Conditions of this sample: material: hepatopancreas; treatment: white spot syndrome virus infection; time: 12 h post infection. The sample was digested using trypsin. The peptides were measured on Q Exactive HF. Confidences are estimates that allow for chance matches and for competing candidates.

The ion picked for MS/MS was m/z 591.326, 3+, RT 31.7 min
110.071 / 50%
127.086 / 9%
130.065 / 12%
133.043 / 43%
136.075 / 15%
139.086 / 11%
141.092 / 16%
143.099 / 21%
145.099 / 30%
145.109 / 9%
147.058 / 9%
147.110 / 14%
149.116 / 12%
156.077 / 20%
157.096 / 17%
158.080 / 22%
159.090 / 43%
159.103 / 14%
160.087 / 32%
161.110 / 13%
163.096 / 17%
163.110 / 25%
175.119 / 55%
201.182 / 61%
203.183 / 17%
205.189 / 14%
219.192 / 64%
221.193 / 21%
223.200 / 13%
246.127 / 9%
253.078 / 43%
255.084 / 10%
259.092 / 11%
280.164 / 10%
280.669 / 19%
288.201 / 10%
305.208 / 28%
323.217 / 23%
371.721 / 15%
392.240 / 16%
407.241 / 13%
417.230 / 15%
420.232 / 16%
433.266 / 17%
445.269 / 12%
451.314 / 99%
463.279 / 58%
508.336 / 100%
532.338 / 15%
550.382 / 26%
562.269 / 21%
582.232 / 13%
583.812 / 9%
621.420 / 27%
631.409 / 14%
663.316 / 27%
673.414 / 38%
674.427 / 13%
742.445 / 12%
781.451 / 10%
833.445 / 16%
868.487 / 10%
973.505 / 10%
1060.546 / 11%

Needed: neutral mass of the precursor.
Result 1770.956 Da; calc: (m/z − 1.00728) × 3.

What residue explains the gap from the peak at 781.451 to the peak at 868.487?
The peaks are 87.036 apart, matching serine (S) with residue mass 87.032.

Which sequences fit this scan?
[iTRAQ8plex]-SAPLC[Carbamidomethyl]ASC[Carbamidomethyl]IGK[iTRAQ8plex] (firm)

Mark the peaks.
C(cam) immonium	133.043
whole tag	305.208
b1+	392.240
b2-H2O+	445.269
y1+	451.314
b2+	463.279
y2+	508.336
a3+	532.338
y3+	621.420
b4+	673.414
y4+	781.451
b5+	833.445
y5+	868.487
b7-H2O+	973.505

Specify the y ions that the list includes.
y1, y2, y3, y4 and y5.